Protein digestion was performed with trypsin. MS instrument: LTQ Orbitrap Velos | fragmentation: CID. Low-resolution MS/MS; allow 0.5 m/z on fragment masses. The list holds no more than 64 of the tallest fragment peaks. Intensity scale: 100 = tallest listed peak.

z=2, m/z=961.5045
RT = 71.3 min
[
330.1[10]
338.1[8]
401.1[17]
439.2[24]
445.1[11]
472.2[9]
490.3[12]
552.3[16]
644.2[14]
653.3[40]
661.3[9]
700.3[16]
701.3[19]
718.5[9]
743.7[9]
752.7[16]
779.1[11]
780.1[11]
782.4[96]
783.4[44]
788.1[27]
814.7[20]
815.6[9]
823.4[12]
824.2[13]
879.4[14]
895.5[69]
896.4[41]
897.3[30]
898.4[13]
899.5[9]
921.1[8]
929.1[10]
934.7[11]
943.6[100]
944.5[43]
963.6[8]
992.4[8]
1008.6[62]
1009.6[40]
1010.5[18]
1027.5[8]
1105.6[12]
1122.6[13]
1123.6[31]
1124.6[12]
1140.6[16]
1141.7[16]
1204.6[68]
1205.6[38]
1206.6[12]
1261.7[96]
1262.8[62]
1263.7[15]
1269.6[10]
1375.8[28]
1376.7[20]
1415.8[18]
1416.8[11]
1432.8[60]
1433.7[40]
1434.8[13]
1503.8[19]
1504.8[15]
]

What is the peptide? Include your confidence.
EFAAAGNGPVLIETLTYR - very high

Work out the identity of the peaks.
m/z 338.1: y(2) +YR
m/z 439.2: y(3) +T
m/z 552.3: y(4) +L
m/z 653.3: y(5) +T
m/z 782.4: y(6) +E
m/z 895.5: y(7) +I
m/z 1008.6: y(8) +L
m/z 1204.6: y(10) +PV
m/z 1261.7: y(11) +G
m/z 1375.8: y(12) +N
m/z 1432.8: y(13) +G
m/z 1503.8: y(14) +A
m/z 752.7: y(14) 2+
m/z 788.1: y(15) 2+ +A
m/z 823.4: y(16) 2+ +A
m/z 490.3: b(5)
m/z 661.3: b(7) +GN
m/z 1027.5: b(11)
m/z 1140.6: b(12) +I
m/z 1269.6: b(13) +E
m/z 1415.8: y(13)-NH3
m/z 330.1: b(3)-H2O
m/z 472.2: b(5)-H2O
m/z 644.2: b(7)-NH3
m/z 700.3: b(8)-H2O
m/z 701.3: b(8)-NH3
m/z 1122.6: b(12)-H2O
m/z 1123.6: b(12)-NH3
m/z 783.4: y(6) M+1
m/z 896.4: y(7) M+1
m/z 1009.6: y(8) M+1
m/z 1124.6: b(12)-NH3 M+1
m/z 1205.6: y(10) M+1
m/z 1262.8: y(11) M+1
m/z 1376.7: y(12) M+1
m/z 1416.8: y(13)-NH3 M+1
m/z 1433.7: y(13) M+1
m/z 1504.8: y(14) M+1

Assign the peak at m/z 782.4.
At m/z 782.4: y(6), corresponding to the last 6 residues (ETLTYR), charge 1+.

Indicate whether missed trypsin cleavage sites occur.
None were missed.